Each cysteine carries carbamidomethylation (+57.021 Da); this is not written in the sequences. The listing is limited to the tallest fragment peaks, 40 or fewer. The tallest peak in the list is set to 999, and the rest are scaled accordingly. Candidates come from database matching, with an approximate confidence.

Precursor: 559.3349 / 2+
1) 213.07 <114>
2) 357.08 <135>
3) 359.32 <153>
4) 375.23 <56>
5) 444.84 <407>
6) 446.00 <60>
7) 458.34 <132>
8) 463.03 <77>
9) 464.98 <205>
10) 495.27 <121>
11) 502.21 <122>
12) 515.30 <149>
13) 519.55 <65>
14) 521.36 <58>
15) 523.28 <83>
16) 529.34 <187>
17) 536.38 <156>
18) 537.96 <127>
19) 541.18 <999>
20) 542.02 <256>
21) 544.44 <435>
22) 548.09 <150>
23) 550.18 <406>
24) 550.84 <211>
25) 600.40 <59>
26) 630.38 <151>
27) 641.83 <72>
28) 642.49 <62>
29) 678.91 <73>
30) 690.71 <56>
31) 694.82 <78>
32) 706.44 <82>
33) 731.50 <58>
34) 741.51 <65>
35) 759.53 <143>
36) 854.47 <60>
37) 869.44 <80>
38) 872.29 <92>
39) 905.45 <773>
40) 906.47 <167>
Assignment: LVSSTATVLAR (confidence 99%)
PTMs: none; Formula: C48H88N14O16; Calculated monoisotopic mass: 1116.6503 Da; Precursor error: +4.4 ppm; Share of listed intensity explained: 51%; Cleavages seen: 5 of 10; Protein's organism: Trypanosoma brucei; Measured neutral mass: 1116.655 Da; Order taken from the database: L1-V2, S3-T5, A6-T7, A10-R11
Peak annotations:
  359.32 y3 +LAR
  458.34 y4 +V
  630.38 y6 +AT
  905.45 y9 +SST
  213.07 b2 +LV
  759.53 b8
  872.29 b9 +L
  541.18 b6-H2O
  642.49 b7-H2O
  741.51 b8-H2O
  854.47 b9-H2O
  550.18 p-H2O(2+)
  542.02 b6-H2O+i
  906.47 y9+i

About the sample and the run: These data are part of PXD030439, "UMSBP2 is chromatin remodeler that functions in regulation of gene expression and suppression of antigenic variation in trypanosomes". In terms of species, the sample is from Trypanosoma brucei. Proteins were cut into peptides with trypsin. Acquisition: CID on LTQ Orbitrap. The fragment scans are low resolution (about ±0.5 m/z).